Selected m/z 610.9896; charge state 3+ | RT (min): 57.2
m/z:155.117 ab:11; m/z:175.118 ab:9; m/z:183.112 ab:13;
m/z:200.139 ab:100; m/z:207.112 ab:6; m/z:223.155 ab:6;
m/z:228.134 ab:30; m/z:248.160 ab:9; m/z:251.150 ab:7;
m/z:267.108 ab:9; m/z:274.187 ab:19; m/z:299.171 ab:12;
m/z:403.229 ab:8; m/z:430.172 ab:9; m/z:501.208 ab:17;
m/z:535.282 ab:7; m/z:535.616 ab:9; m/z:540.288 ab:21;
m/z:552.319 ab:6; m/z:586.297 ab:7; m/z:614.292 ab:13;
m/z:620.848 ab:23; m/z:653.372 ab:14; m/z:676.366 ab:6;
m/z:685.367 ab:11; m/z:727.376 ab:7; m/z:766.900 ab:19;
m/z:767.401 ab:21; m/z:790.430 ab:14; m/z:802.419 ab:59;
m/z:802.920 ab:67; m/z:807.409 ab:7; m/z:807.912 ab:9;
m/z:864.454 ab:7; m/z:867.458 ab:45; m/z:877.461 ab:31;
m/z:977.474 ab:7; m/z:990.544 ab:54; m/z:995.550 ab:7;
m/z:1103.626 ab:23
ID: NIAYEHILSHLHEVR (firm, 99%)
PTMs: none
Formula: C82H127N25O23
Error: -3.7 ppm
Share of listed intensity explained: 80%
Bonds covered: 13 of 14
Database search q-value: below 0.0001
Protein: Carbonic anhydrase 14 (CA14, Q9ULX7)
Residues: 171-185
Organism: Homo sapiens
Order not fixed by the main ion series: N1-I2
Interpreted peaks: 175.12 is y1, 200.14 is a2, 223.16 is int. HI-CO, 228.13 is b2, 251.15 is int. HI, 267.11 is int. EH, 274.19 is y2, 299.17 is b3, 403.23 is y3, 430.17 is int. YEH, 501.21 is int. AYEH, 535.28 is y13+++, 535.62 is y13+++ iso1, 540.29 is y4, 552.32 is y9++, 620.85 is y10++, 653.37 is y5, 676.37 is y11-H2O++, 685.37 is y11++, 766.90 is y12++, 767.40 is y12++ iso1, 790.43 is y6, 802.42 is y13++, 802.92 is y13++ iso1, 877.46 is y7, 990.54 is y8, 1103.63 is y9

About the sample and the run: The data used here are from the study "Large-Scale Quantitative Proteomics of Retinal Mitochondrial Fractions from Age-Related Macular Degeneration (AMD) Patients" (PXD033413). Sample origin: Homo sapiens. The proteins were cleaved with trypsin. Spectrometer: Orbitrap Fusion Lumos.